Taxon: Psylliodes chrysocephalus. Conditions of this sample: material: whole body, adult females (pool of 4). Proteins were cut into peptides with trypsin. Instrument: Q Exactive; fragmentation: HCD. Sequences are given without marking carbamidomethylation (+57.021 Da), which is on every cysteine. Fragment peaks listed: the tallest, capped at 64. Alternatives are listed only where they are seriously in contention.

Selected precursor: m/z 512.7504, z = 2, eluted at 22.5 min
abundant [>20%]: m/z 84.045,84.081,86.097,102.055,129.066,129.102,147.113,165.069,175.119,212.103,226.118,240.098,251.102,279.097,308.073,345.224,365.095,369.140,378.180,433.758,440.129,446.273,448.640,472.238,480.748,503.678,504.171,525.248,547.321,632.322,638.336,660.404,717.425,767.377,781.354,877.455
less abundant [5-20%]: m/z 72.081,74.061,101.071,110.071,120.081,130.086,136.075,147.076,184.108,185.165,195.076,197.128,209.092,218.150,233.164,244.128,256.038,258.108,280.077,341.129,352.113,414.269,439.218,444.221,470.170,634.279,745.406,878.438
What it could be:
1. M[+15.9949]CGLTTGLR | 99%
Modifications: oxidation on M1
Share of listed intensity explained: 29%
Backbone bonds with an ion: 7 of 8
From protein: glutamate dehydrogenase [NAD(P)(+)] (PSYICH_LOCUS13718, A0A9P0D849)
Residues: 289-297
Precursor neutral mass: 1023.486 Da
Order taken from the database: G7-L8
Peak identities:
y1 175.119
y3 345.224
y4 446.273
y5 547.321
y6 660.404
y7 717.425
y8 877.455
b2 308.073
b3 365.095
a2 280.077
parent-CH4SO^2 480.748
T immonium 74.061
L/I immonium 86.097
Probable second peptide in the scan: EQEIFCAK, charge 2, m/z 512.74; its peaks: y1 147.113, y2 218.150, b2 258.108, y3 378.180, y4 525.248, y5 638.336, y6 767.377